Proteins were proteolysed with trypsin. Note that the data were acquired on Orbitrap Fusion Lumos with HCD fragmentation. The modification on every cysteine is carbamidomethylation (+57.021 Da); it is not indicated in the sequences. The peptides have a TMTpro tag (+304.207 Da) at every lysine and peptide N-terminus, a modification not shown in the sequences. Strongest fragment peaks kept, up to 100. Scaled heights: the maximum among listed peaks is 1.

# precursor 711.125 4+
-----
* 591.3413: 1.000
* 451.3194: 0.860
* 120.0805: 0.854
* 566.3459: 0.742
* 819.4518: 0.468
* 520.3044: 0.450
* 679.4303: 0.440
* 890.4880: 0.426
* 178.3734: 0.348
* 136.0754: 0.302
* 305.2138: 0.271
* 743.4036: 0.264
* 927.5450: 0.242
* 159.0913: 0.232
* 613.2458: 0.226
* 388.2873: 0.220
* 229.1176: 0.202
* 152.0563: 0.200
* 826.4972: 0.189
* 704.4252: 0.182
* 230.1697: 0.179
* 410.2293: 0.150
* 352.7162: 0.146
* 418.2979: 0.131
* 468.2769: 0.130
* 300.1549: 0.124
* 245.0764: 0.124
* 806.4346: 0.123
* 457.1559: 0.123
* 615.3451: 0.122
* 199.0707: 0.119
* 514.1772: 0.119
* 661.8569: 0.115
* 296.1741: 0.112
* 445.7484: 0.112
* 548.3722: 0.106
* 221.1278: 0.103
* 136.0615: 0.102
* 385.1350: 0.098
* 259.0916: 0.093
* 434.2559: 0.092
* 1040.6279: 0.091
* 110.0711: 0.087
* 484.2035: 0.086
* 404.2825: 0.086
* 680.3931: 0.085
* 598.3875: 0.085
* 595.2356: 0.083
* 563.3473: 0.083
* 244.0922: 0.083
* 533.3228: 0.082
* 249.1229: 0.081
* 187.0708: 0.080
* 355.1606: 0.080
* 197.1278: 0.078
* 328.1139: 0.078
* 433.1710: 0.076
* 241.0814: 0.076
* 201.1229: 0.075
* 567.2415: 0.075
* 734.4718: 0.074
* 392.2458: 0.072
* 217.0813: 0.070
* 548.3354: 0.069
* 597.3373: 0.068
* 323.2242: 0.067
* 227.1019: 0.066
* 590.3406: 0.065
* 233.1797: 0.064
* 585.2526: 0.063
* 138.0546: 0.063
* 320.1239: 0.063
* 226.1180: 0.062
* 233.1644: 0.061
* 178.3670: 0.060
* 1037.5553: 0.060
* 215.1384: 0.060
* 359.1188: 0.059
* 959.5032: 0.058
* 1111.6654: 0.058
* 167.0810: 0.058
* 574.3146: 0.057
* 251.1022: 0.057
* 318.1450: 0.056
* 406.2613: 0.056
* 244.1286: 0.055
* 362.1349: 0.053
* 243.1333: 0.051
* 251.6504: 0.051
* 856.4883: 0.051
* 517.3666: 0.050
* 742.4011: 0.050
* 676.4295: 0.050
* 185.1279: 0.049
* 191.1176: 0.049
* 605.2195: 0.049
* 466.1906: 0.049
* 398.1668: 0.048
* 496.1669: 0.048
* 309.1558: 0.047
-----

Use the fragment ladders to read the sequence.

The precursor at m/z 711.125, charge 4+, has a neutral mass of 2840.471 Da.

y-ion series, C-terminus onward, starting at 19.018 (water plus a proton):
y1 451.3194: +432.3016 = K(+304.21)
y2 566.3459: +115.0265 = D
y3 679.4303: +113.0844 = L/I
y4 826.4972: +147.0669 = F
y5 927.5450: +101.0478 = T
y6 1040.6279: +113.0829 = L/I
y7 1111.6654: +71.0375 = A
Last y -> MH+ (whole peptide): 1729.81 = an open gap

b series read N-terminus first; origin at a proton (1.007):
b1 392.2458: +391.2385 = S with the terminal +304.21
b2 520.3044: +128.0586 = Q
b3 591.3413: +71.0369 = A
b4 704.4252: +113.0839 = L/I
b5 819.4518: +115.0266 = D
b6 890.4880: +71.0362 = A
b7 1037.5553: +147.0673 = F

From b 1037.5553, y 1111.6654 and the neutral mass: 693.26 = an open gap

The steps fix SQALDAF[693.26 Da]ALTFLDK, where a mass stands for residues that they leave open. Any L could be I.

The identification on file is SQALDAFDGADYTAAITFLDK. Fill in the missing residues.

Gap 693.26 -> DGADYTA (693.261)
Peptide mass: 2840.473 Da (calculated).

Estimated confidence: 0.99
Identified fragments:
y1	451.3194
y2	566.3459
y3	679.4303
y4	826.4972
y5	927.5450
y6	1040.6279
y7	1111.6654
b1	392.2458
b2	520.3044
b3	591.3413
b4	704.4252
b5	819.4518
b6	890.4880
b7	1037.5553
y2-18	548.3354
b3-17	574.3146
a3	563.3473
a4	676.4295
int. AL	185.1279
int. DA	187.0708
int. IT-18	197.1278
int. LD-28	201.1229
int. IT	215.1384
int. TF-28	221.1278
int. TAA-18	226.1180
int. LD	229.1176
int. DGA	244.0922
int. TAA	244.1286
int. TF	249.1229
int. ALD	300.1549
int. FDG	320.1239
int. DGAD	359.1188
imm(F)	120.0805
imm(Y)	136.0754
intact tag	305.2138